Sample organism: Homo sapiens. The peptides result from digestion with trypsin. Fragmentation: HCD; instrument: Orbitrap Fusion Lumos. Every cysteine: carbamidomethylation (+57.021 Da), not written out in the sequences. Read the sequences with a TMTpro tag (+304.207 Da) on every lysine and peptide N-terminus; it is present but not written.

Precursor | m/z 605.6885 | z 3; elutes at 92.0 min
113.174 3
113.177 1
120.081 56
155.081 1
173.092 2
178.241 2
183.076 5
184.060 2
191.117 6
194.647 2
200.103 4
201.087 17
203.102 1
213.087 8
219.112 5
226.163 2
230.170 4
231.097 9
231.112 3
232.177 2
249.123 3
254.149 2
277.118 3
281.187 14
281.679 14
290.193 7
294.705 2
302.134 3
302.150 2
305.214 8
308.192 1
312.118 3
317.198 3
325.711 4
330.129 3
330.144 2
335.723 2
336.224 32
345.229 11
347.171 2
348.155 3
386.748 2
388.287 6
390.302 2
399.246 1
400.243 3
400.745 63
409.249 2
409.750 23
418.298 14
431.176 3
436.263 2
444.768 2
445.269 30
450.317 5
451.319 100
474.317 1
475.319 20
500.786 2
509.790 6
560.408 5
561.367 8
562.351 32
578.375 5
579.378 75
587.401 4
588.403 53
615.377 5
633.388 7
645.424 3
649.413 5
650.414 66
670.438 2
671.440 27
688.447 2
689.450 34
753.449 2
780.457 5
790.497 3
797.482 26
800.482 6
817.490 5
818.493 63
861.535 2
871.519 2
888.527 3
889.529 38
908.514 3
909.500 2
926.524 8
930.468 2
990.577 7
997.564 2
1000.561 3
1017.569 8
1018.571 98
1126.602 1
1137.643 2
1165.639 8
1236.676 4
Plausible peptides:
1) ATLETPTFAQK 0.85
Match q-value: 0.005 | From protein: GTPase-activating Rap/Ran-GAP domain-like protein 3 (GARNL3, Q5VVW2) | Location: 385-395 | Protein's organism: Homo sapiens | Precursor neutral mass: 1814.044 Da
Fragment annotation: 451.319 is y1 | 226.163 is y1(2+) | 579.378 is y2 | 290.193 is y2(2+) | 650.414 is y3 | 325.711 is y3(2+) | 797.482 is y4 | 399.246 is y4(2+) | 1018.571 is b7 | 1165.639 is b8 | 1236.676 is b9 | 561.367 is y2-H2O | 562.351 is y2-NH3 | 281.679 is y2-NH3(2+) | 633.388 is y3-NH3 | 317.198 is y3-NH3(2+) | 780.457 is y4-NH3 | 1000.561 is b7-H2O | 990.577 is a7 | 1137.643 is a8 | 191.117 is FA-CO internal | 200.103 is AQ internal | 203.102 is ET-CO internal | 213.087 is ET-H2O internal | 219.112 is FA internal | 231.097 is ET internal | 231.112 is TF-H2O internal | 249.123 is TF internal | 347.171 is FAQ internal | 120.081 is F immonium | 305.214 is cleaved tag